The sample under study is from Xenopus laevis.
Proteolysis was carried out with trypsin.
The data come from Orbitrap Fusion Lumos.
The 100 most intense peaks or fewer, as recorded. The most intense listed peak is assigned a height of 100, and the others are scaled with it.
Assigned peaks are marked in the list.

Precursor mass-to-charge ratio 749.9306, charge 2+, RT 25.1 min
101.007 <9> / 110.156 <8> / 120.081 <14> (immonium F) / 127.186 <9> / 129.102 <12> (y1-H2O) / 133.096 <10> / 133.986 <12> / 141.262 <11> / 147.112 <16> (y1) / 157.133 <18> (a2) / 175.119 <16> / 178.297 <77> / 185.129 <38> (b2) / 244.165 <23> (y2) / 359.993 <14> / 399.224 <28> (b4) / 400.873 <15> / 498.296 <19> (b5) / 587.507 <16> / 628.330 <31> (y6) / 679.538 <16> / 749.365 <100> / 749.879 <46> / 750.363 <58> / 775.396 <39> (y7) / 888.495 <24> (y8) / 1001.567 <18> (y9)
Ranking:
1) ALVDVLLFPSEAPK (99%)
PTMs: none; Formula: C71H115N15O20; Share of listed intensity explained: 40%; Residues the ladder does not order: A1-L2, V3-D4, P9-A12